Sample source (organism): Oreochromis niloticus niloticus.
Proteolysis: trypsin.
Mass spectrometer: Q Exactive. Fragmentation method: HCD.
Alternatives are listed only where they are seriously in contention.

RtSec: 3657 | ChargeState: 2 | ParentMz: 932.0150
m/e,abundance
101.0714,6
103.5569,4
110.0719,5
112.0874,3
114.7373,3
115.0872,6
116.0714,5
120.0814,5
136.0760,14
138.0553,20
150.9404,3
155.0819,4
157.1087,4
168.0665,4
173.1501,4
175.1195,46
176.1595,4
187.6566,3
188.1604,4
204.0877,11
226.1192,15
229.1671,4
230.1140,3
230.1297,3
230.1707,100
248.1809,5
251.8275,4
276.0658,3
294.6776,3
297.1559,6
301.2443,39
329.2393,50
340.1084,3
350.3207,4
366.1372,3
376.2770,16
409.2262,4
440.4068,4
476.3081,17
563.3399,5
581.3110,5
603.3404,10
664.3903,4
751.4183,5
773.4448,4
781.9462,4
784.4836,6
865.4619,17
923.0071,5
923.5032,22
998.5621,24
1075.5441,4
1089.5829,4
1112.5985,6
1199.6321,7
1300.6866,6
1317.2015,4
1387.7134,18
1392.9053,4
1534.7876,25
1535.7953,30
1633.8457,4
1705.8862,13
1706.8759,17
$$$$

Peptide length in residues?
15 residues long.

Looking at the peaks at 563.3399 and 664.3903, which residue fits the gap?
gap=101.0504; residue=threonine (T); residue mass=101.0477

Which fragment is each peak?
175.1195 = y1, 603.3404 = y5, 773.4448 = y7, 998.5621 = y9, 1112.5985 = y10, 1199.6321 = y11, 1300.6866 = y12, 1387.7134 = y13, 1534.7876 = y14, 329.2393 = b1, 476.3081 = b2, 563.3399 = b3, 664.3903 = b4, 751.4183 = b5, 865.4619 = b6, 157.1087 = y1-H2O, 301.2443 = a1, 923.0071 = parent-H2O^2, 923.5032 = parent-NH3^2, 226.1192 = PQ internal, 297.1559 = PQA internal, 101.0714 = immonium Q, 112.0874 = immonium R-NH3, 120.0814 = immonium F, 230.1707 = whole tag, 1535.7953 = y14+i

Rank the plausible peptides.
[TMT6plex]-VFSTSNPQAVSVLER
Confidence: almost certain

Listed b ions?
b1, b2, b3, b4, b5 and b6.

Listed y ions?
y1, y5, y7, y9, y10, y11, y12, y13 and y14.

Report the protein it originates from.
mitogen-activated protein kinase (MAPK12, A0A669F1T3), residues 275 to 289.